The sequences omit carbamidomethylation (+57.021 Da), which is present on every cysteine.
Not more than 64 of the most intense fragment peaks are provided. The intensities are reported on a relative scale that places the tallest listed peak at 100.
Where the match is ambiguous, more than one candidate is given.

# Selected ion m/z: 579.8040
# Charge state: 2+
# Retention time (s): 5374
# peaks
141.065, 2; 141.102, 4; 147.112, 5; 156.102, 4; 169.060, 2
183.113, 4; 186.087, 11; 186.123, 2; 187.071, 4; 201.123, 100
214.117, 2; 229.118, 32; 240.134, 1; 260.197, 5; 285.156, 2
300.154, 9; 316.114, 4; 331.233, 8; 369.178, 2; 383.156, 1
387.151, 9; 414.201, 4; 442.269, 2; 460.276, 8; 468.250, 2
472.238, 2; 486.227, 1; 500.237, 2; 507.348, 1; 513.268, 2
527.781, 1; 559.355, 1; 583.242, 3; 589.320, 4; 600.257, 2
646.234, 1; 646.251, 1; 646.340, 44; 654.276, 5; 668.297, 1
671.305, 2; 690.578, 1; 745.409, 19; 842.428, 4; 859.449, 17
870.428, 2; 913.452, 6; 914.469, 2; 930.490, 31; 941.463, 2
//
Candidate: DIANVGEEALK (99%)
Calculated mass: 1157.5928 Da | Precursor error: +0.5 ppm | Species: Bdellovibrio bacteriovorus | Measured neutral mass: 1157.593 Da | Order taken from the database: D1-I2
Peak labels: {"y1 +K": 147.112, "y2 +L": 260.197, "y3 +A": 331.233, "y4 +E": 460.276, "y5 +E": 589.320, "y6 +G": 646.340, "y7 +V": 745.409, "y8 +N": 859.449, "y9 +A": 930.490, "b2 +DI": 229.118, "b3 +A": 300.154, "b4 +N": 414.201, "b5 +V": 513.268, "y4-H2O": 442.269, "y8-NH3": 842.428, "y9-NH3": 913.452, "a2": 201.123, "internal GE-H2O": 169.060, "internal AN": 186.087, "internal NV-CO": 186.123, "internal GE": 187.071, "internal NV": 214.117, "internal ANV": 285.156, "internal GEE": 316.114, "internal GEEA": 387.151}

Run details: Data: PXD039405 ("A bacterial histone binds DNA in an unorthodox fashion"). Sample details: organism: Bdellovibrio bacteriovorus; material: cells; extract: whole cell extract; method: Q Exactive, HCD, 120 min gradient. Protease for the digest: trypsin. Peptide fragmentation: HCD.